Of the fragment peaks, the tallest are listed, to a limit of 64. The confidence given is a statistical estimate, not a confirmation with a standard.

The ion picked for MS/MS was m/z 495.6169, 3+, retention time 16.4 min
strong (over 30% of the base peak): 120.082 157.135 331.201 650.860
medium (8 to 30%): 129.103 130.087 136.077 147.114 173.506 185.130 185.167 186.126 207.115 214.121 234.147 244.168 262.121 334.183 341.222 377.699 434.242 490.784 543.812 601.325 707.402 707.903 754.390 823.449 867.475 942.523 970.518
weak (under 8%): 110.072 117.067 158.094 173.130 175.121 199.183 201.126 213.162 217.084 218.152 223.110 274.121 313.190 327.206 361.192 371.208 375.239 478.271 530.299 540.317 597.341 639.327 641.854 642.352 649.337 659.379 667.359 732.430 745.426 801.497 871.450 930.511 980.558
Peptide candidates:
  ALVDRPALGNFPSK	almost certain
Mods: none
Bonds covered: 10 of 13
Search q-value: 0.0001
Protein: 4-aminobutyrate aminotransferase (UGA1, P17649)
Position in protein: 96-109
Fragment annotation: 650.86 [y12^2], 157.14 [a2], 120.08 [imm(F)], 331.20 [y3], 601.33 [y11^2], 129.10 [y1-H2O], 185.13 [b2], 147.11 [y1], 543.81 [y10^2], 262.12 [NF internal], 434.24 [y12^3], 185.17 [LV-CO internal], 707.90 [y13^2 13C], 234.15 [y2], 707.40 [y13^2], 130.09 [y1-NH3], 642.35 [y12-NH3^2], 649.34 [y6], 478.27 [y4], 213.16 [LV internal], 641.85 [y12-H2O^2], 371.21 [VDR internal], 930.51 [y9], 313.19 [y3-H2O]

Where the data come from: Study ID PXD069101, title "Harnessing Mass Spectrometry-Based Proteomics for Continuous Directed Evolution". Species of origin: Saccharomyces cerevisiae. The sample: method: nano C18 LC, Orbitrap Fusion DDA, label-free. The proteins underwent trypsin digestion. Fragmentation = HCD.